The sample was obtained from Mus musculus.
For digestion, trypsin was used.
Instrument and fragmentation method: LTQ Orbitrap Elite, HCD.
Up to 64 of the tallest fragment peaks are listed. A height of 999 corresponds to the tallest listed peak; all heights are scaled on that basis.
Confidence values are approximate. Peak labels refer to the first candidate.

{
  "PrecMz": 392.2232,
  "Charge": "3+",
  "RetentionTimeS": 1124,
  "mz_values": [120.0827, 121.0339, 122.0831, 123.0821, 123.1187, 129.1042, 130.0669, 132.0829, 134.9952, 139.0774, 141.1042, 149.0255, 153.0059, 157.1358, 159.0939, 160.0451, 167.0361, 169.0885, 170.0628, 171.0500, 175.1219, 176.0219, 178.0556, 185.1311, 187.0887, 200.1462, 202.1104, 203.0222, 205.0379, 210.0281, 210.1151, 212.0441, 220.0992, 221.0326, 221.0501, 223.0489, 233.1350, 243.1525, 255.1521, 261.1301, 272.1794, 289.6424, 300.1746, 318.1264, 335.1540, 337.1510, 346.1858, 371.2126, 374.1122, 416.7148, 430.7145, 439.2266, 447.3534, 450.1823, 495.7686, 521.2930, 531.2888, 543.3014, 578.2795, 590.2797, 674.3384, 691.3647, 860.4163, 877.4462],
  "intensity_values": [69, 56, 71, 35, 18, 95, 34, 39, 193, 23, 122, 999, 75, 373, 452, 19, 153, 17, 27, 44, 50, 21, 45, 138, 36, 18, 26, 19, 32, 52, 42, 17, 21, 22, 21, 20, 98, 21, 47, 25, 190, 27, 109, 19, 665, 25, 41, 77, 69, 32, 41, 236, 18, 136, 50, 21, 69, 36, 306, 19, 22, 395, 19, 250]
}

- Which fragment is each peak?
  m/z 175.1219: y1 +R
m/z 335.1540: y2 +C[Carbamidomethyl]
m/z 450.1823: y3 +D
m/z 578.2795: y4 +K
m/z 289.6424: y4++
m/z 691.3647: y5 +L
m/z 346.1858: y5++
m/z 877.4462: y6 +W
m/z 439.2266: y6++
m/z 495.7686: y7++ +I
m/z 531.2888: y8++ +A
m/z 185.1311: b2 +IA
m/z 318.1264: y2-NH3
m/z 674.3384: y5-NH3
m/z 860.4163: y6-NH3
m/z 430.7145: y6-NH3++
m/z 157.1358: a2
m/z 272.1794: IW-CO internal
m/z 300.1746: IW internal
m/z 371.2126: AIW internal
m/z 543.3014: WLKD internal
m/z 159.0939: imm W

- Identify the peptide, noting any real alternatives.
  IAIWLKDC[Carbamidomethyl]R 0.90